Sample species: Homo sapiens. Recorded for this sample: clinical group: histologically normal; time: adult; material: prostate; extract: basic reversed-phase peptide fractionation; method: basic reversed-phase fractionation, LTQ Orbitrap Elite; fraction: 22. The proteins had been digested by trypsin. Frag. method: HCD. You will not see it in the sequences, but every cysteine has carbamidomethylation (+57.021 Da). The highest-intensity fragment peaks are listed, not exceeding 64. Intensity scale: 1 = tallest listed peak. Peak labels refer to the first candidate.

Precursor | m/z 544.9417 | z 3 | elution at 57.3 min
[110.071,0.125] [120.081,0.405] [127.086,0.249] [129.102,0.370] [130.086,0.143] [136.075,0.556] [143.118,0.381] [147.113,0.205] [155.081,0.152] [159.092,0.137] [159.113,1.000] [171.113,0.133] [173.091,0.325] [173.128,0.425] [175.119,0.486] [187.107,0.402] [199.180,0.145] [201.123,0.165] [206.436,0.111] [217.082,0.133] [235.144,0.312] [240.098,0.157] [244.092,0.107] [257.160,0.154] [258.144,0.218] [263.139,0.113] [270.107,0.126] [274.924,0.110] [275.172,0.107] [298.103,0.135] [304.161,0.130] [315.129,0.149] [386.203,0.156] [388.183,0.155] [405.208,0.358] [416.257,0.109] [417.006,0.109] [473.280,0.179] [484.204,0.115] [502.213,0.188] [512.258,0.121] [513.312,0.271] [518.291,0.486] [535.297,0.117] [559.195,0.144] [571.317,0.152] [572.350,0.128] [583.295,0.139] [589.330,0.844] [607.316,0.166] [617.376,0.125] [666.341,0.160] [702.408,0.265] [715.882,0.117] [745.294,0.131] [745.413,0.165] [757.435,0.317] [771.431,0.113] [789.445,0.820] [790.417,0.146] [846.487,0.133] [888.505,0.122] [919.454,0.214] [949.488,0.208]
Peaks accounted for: 159.113 a2, 175.119 y1, 187.107 b2, 304.161 y2, 315.129 internal-DAQ, 388.183 y3-NH3, 405.208 y3, 484.204 b5-H2O, 502.213 b5, 518.291 y4, 571.317 y5-H2O, 589.330 y5, 702.408 y6, 745.294 b7, 771.431 y7-H2O, 789.445 y7, 888.505 y8
Proposed sequence: SVEDAQDVSLALTQ[Deamidated]R [0.99]
Calculated monoisotopic mass: 1631.8002 Da; Share of listed intensity explained: 40%; Cleavages seen: 10 of 14; Source protein: Collagen alpha-3(VI) chain (COL6A3, P12111); Location: 1755-1769; Protein's organism: Homo sapiens; Residues whose order the peaks leave open: S1-V2, E3-A5, Q6-D7